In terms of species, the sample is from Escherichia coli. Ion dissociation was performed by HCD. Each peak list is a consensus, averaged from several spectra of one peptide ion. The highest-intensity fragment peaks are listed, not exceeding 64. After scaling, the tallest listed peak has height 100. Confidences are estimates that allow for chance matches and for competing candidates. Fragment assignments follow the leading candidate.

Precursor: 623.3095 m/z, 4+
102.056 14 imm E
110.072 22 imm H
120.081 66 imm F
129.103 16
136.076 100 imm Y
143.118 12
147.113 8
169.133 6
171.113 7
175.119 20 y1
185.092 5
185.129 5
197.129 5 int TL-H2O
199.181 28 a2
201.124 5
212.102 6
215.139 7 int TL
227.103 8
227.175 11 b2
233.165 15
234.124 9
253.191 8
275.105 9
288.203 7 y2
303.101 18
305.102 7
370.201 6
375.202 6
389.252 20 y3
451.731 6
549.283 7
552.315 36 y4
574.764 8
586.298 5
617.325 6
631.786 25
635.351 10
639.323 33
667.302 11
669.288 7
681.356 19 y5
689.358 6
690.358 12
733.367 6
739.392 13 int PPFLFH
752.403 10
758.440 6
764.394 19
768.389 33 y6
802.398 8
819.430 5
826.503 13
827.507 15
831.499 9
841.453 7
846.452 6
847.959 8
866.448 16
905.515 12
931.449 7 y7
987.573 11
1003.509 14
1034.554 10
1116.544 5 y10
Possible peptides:
- ILPPFLFHYMDGGAYSEYTLR [90%]
Modifications: none; Calculated mass: 2489.2090 Da; Intensity explained: 47%